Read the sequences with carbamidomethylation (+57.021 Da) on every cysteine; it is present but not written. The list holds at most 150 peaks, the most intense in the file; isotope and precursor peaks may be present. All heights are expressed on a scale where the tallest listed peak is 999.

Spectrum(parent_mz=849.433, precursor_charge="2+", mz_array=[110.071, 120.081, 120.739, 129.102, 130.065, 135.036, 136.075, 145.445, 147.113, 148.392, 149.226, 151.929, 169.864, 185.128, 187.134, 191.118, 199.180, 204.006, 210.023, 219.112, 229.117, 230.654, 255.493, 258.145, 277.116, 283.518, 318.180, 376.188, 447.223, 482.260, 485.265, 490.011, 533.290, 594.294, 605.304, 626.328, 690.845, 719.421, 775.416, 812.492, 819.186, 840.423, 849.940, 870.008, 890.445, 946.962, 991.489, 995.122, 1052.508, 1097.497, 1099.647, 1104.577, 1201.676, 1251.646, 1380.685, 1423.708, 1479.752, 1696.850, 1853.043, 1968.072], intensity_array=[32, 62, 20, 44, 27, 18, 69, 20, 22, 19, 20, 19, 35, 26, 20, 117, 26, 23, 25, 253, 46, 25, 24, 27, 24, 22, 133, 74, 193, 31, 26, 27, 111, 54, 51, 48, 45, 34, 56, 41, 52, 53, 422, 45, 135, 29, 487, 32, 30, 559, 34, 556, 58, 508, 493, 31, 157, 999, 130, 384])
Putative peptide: AFVEFLTDEIKEEK [99%]
Molecular formula: C78H120N16O26; Cleavages seen: 9 of 13; Neutral mass: 1696.851 Da
Ions assigned: 1104.577: y9; 1251.646: y10; 1380.685: y11; 991.489: y8; 219.112: b2; 447.223: b4; 1479.752: y12; 890.445: y7; 318.180: b3; 191.118: a2; 533.290: y4; 376.188: int(FVE); 120.081: immonium F; 775.416: y6; 594.294: b5; 840.423: p-18^2+; 626.328: y10^2+; 229.117: int(VE); 690.845: y11^2+; 129.102: y1-18; 258.145: y2-18; 277.116: int(EF); 147.113: y1

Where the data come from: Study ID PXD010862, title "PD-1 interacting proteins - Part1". Source organism: Mus musculus. The sample: material: CD4+ effector T cells; extract: Strep-Tactin affinity purification of PD-1 complexes. The protease used was trypsin. Analysis was carried out on Orbitrap Fusion Lumos. Processing: isotope clusters collapsed and converted to charge 1; other peaks left as measured.